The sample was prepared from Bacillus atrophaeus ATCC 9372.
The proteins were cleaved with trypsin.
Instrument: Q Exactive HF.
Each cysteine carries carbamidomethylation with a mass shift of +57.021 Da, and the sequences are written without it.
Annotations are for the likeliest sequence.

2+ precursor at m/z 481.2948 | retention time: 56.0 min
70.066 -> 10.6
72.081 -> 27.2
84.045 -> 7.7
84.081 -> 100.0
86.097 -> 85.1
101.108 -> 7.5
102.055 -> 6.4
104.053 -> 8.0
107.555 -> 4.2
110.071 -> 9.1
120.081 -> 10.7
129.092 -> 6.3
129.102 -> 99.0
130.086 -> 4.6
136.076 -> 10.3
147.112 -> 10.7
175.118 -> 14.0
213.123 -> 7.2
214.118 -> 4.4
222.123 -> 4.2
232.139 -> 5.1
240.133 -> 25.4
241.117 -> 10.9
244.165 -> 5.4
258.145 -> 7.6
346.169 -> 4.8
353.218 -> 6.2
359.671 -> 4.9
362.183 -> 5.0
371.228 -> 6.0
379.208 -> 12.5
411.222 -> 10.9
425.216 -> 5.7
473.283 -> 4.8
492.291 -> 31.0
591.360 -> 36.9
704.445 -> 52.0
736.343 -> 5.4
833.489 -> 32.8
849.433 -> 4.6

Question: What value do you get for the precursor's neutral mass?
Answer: Mass (neutral) 960.575 Da, computed as (m/z − 1.00728) × 2.

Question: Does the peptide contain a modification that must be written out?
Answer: Nope.

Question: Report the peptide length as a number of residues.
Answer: A total of 8 residues.

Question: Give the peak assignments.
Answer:
y1: 175.118
y2: 232.139
y3: 379.208
y4: 492.291
y5: 591.360
y6: 704.445
y7: 833.489
b2: 258.145
b3: 371.228
y3-NH3: 362.183
b2-H2O: 240.133
b2-NH3: 241.117
b3-H2O: 353.218
a1: 101.108
imm V: 72.081
imm E-H2O: 84.045
imm K-NH3: 84.081
imm L/I: 86.097
imm E: 102.055
imm F: 120.081

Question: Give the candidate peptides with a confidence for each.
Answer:
- KEIVIFGR	99%